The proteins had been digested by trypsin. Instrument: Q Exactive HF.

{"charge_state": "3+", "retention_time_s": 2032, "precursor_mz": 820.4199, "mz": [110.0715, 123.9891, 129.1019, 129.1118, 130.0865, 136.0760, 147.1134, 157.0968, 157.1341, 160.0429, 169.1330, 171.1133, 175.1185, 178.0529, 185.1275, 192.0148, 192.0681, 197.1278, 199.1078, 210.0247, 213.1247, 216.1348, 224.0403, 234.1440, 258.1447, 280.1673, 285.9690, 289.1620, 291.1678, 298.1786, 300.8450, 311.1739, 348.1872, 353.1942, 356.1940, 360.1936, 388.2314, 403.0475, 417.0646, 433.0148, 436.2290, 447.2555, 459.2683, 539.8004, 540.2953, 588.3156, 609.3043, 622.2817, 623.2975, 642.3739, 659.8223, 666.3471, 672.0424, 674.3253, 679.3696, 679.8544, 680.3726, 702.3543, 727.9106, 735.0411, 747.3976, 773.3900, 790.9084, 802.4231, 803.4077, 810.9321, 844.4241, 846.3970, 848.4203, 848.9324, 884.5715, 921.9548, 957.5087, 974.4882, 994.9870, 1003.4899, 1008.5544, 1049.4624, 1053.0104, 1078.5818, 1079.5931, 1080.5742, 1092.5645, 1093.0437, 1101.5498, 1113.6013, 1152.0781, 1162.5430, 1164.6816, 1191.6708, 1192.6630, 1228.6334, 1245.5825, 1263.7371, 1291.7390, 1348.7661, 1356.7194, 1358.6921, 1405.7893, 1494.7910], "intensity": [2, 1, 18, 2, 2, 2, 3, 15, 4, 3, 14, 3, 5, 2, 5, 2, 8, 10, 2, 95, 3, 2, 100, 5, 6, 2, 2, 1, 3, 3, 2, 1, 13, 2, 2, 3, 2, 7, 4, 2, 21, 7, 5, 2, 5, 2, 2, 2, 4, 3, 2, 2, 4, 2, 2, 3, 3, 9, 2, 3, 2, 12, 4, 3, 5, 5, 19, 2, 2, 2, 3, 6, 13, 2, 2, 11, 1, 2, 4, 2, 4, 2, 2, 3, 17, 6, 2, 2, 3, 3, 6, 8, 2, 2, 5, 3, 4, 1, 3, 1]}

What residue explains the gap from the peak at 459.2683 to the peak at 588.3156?
The observed gap, 129.0473, agrees with the residue mass of glutamate (E), 129.0426.

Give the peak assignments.
imm. H at 110.0715 | a2 at 129.1019 | imm. R at 129.1118 | imm. Y at 136.0760 | b2 at 157.0968 | y1 at 175.1185 | b3 at 258.1447 | VTP-H2O internal at 280.1673 | y2 at 289.1620 | VTP internal at 298.1786 | SHK internal at 353.1942 | PVY internal at 360.1936 | y3 at 388.2314 | y4 at 459.2683 | y5 at 588.3156 | y6 at 702.3543 | y14^2 at 747.3976 | y7 at 773.3900 | y15^2 at 790.9084 | y8 at 844.4241 | y16^2 at 848.4203 | y17^2 at 921.9548 | y9 at 957.5087 | y18-NH3^2 at 994.9870 | y18^2 at 1003.4899 | y19^2 at 1053.0104 | y20-NH3^2 at 1093.0437 | y20^2 at 1101.5498 | y11 at 1113.6013 | y21^2 at 1152.0781 | y12 at 1228.6334 | y13 at 1356.7194

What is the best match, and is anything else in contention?
1. GVTPVYFDSHKDGVIAANEAVNR | fairly high
Apparently also in the isolation window: ALGNPARPMVAIVGGSK (2+, m/z 819.46): y1 at 147.1134 | b2 at 185.1275 | y2 at 234.1440 | y3 at 291.1678 | y4 at 348.1872 | b4 at 356.1940 | y5 at 447.2555 | b11 at 1078.5818 | b12 at 1191.6708